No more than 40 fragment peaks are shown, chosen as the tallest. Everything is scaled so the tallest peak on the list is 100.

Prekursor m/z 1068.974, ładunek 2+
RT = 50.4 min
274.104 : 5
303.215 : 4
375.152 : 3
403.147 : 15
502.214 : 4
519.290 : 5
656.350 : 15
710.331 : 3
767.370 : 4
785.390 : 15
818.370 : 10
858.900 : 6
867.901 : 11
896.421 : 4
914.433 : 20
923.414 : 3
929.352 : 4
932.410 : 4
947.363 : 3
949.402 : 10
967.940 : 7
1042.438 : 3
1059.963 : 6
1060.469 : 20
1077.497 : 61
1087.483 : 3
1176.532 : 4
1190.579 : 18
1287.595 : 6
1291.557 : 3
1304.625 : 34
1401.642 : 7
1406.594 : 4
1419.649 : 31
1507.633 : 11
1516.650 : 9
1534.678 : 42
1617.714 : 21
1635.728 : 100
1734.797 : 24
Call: SDAEVTDDNIYEEHTDRK
Confidence: 99%
Elemental formula: C87H133N25O38 | Calculated monoisotopic mass: 2135.9243 Da | Matched intensity: 87% | Backbone bonds with an ion: 14 of 17 | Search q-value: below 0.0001 | Measured neutral mass: 2135.933 Da
Peak identities:
| m/z | ion |
|---|---|
| 274.104 | b3 |
| 303.215 | y2 |
| 375.152 | a4 |
| 403.147 | b4 |
| 502.214 | b5 |
| 519.290 | y4 |
| 656.350 | y5 |
| 710.331 | y11^2+ |
| 785.390 | y6 |
| 818.370 | y13^2+ |
| 858.900 | y14-H2O^2+ |
| 867.901 | y14^2+ |
| 896.421 | y7-H2O |
| 914.433 | y7 |
| 923.414 | y15-H2O^2+ |
| 929.352 | b9-H2O |
| 947.363 | b9 |
| 967.940 | y16^2+ |
| 1042.438 | b10-H2O |
| 1059.963 | prec-H2O^2+ |
| 1077.497 | y8 |
| 1190.579 | y9 |
| 1287.595 | y10-NH3 |
| 1304.625 | y10 |
| 1401.642 | y11-H2O |
| 1419.649 | y11 |
| 1534.678 | y12 |
| 1617.714 | y13-H2O |
| 1635.728 | y13 |
| 1734.797 | y14 |

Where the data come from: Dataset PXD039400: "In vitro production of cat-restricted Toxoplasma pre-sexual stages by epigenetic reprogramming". Species listed for the study: Homo sapiens and Toxoplasma gondii RH. Infected human fibroblasts were lysed in cell lysis buffer. Proteins were stacked on a NuPAGE gel and digested in-gel with trypsin. NanoLC-MS/MS used a 200 cm µPAC column, a 360-min gradient and a Q Exactive HF. Digestion of the proteins employed trypsin. The instrument was Q Exactive HF.